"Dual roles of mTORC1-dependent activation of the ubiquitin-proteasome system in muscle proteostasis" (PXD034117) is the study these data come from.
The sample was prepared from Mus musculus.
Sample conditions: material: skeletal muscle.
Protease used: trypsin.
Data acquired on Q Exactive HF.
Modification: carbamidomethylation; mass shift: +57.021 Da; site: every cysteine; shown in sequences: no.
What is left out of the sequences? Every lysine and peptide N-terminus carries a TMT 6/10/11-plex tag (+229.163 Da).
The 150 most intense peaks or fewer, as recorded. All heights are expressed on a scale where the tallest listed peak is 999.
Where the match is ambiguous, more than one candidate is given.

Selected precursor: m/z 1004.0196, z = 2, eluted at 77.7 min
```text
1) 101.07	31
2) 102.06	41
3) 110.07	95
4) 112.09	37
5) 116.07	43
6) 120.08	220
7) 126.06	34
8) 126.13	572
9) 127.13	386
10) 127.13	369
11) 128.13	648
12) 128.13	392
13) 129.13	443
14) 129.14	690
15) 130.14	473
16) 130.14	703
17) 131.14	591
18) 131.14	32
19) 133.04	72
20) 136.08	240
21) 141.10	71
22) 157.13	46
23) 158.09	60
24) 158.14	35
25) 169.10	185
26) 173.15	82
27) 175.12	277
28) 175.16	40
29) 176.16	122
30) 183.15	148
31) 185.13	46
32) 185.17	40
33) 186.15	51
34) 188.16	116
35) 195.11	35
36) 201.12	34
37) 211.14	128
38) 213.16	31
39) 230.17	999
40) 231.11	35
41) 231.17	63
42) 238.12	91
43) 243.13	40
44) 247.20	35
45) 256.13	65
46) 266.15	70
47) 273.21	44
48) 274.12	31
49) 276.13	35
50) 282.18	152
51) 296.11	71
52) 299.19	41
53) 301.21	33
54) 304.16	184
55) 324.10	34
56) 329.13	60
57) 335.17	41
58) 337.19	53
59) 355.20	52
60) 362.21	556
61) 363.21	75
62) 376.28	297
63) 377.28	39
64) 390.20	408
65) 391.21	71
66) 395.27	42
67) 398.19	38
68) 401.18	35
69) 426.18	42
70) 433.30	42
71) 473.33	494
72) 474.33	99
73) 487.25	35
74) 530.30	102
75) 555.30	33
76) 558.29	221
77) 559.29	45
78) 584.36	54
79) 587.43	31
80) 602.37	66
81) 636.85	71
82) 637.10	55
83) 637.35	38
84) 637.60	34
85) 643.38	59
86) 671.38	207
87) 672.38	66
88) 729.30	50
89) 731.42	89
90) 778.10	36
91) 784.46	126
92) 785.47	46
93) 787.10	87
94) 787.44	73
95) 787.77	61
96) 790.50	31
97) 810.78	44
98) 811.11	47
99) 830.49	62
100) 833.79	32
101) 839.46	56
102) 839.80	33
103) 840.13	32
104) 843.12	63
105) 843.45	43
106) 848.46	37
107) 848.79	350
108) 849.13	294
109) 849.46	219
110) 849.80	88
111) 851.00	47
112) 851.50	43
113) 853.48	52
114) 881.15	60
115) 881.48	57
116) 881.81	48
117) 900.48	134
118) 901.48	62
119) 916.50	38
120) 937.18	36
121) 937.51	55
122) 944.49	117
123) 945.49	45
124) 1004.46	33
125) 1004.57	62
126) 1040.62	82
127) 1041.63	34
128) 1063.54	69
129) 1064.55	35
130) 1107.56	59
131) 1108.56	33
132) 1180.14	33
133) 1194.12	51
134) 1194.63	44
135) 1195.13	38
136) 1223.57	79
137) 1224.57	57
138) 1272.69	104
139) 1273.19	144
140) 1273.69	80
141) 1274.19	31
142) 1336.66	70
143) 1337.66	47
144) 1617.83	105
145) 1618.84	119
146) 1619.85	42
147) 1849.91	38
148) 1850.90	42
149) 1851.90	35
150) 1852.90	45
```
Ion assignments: {"102.06": "Imm-E", "112.09": "Imm-R-NH3", "126.13": "reporter", "127.13": "reporter", "127.13": "reporter", "128.13": "reporter", "128.13": "reporter", "129.13": "reporter", "129.14": "reporter", "130.14": "reporter", "130.14": "reporter", "131.14": "reporter", "131.14": "reporter", "133.04": "Imm-C(cam)", "136.08": "Imm-Y", "158.09": "y1-NH3", "175.12": "y1", "230.17": "cleaved tag", "231.17": "cleaved tag iso1", "238.12": "internal PAS-H2O", "256.13": "internal PAS", "282.18": "internal PAL", "304.16": "y2", "355.20": "internal PASV", "362.21": "a1", "363.21": "a1 iso1", "390.20": "b1", "391.21": "b1 iso1", "395.27": "internal PALL", "487.25": "b2", "530.30": "a3", "555.30": "internal PALLC", "558.29": "b3", "559.29": "b3 iso1", "643.38": "a4", "671.38": "b4", "672.38": "b4 iso1", "784.46": "b5", "785.47": "b5 iso1", "900.48": "y8", "901.48": "y8 iso1", "916.50": "a6", "944.49": "b6", "945.49": "b6 iso1", "1063.54": "y9", "1064.55": "y9 iso1", "1107.56": "b7", "1108.56": "b7 iso1", "1223.57": "y10", "1224.57": "y10 iso1", "1336.66": "y11", "1337.66": "y11 iso1", "1617.83": "y14", "1618.84": "y14 iso1", "1619.85": "y14 iso2"}
Peptide matches:
- CPALLCYPASVLEER, 99%
Modifications: only the fixed ones
Theoretical neutral mass: 2006.0168 Da
Error: +3.9 ppm
Backbone bonds with an ion: 9 of 14
Residues the ladder does not order: P8-E13